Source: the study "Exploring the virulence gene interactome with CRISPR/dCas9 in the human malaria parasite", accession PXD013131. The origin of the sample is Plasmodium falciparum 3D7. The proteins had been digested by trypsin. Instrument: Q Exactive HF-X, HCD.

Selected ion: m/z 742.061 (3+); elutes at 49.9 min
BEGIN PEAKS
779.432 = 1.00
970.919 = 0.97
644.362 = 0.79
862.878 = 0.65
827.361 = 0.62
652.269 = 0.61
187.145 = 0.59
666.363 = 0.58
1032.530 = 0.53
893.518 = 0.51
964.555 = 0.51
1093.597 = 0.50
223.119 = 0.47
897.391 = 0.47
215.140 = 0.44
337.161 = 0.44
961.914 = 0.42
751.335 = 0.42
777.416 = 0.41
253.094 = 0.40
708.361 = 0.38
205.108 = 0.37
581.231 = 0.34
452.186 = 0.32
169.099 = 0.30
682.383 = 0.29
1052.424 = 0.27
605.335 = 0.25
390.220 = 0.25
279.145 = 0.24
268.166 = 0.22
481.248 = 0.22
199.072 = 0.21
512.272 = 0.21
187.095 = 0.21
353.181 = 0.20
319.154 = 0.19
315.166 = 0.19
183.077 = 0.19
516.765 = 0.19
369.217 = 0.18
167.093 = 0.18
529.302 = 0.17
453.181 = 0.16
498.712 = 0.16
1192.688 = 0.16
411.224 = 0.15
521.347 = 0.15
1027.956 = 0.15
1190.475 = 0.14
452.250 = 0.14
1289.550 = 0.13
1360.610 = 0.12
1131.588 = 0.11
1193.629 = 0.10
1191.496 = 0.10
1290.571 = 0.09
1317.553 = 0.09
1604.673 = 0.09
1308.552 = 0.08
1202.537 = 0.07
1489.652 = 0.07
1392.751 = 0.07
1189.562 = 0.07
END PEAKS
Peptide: no peptide assigned